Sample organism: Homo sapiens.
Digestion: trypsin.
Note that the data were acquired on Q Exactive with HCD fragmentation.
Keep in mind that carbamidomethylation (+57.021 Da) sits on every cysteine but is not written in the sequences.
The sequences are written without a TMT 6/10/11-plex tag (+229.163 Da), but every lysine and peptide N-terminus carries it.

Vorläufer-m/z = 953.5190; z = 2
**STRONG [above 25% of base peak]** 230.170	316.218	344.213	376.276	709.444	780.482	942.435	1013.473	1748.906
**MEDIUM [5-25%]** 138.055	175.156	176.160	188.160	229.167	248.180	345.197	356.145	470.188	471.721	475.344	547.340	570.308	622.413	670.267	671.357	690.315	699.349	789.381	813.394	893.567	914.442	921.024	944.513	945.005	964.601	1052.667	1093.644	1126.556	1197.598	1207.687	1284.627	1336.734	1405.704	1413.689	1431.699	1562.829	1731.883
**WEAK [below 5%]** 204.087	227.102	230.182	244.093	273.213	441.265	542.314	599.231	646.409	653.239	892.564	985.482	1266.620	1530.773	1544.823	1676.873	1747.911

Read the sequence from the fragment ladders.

The uncharged mass of the precursor at m/z 953.5190 (2+) is 1905.023 Da.

y fragments, read from the C-terminus, starting with one water and one proton (19.018):
y1 376.276: +357.258 = K(+229.16)
y2 475.344: +99.068 = V
y3 622.413: +147.069 = F
y4 709.444: +87.031 = S
y5 780.482: +71.038 = A
y6 893.567: +113.085 = L/I
y7 964.601: +71.034 = A
y8 1093.644: +129.043 = E
y9 1207.687: +114.043 = N
y10 1336.734: +129.047 = E
y12 1562.829: +226.095 = a gap that could be E + P
Taking the last y ion from MH+ leaves 343.20 = N with the terminal +229.16

b ions, from the N-terminus, starting at a proton (1.007):
b1 344.213: +343.206 = N with the terminal +229.16
b2 441.265: +97.052 = P
b3 570.308: +129.043 = E
b4 699.349: +129.041 = E
b5 813.394: +114.045 = N
b6 942.435: +129.041 = E
b7 1013.473: +71.038 = A
b8 1126.556: +113.083 = L/I
b9 1197.598: +71.042 = A
b10 1284.627: +87.029 = S
b11 1431.699: +147.072 = F
b12 1530.773: +99.074 = V
MH+ minus water minus the last b ion: 357.25 = K(+229.16)

It matches NPEENEAIASFVK, which is 1905.025 Da by calculation. Note that the steps do not separate L from I.

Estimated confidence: 99%
Explained peaks: 376.276 = y1; 475.344 = y2; 622.413 = y3; 709.444 = y4; 780.482 = y5; 893.567 = y6; 964.601 = y7; 1093.644 = y8; 1207.687 = y9; 1336.734 = y10; 1562.829 = y12; 344.213 = b1; 441.265 = b2; 570.308 = b3; 699.349 = b4; 813.394 = b5; 942.435 = b6; 1013.473 = b7; 1126.556 = b8; 1197.598 = b9; 1284.627 = b10; 1431.699 = b11; 1530.773 = b12; 1544.823 = y12-H2O; 1266.620 = b10-H2O; 1413.689 = b11-H2O; 316.218 = a1; 542.314 = a3; 671.357 = a4; 914.442 = a6; 985.482 = a7; 944.513 = parent-H2O^2; 945.005 = parent-NH3^2; 227.102 = int(PE); 244.093 = int(EN); 356.145 = int(PEE); 470.188 = int(PEEN); 599.231 = int(PEENE); 670.267 = int(PEENEA); 230.170 = cleaved tag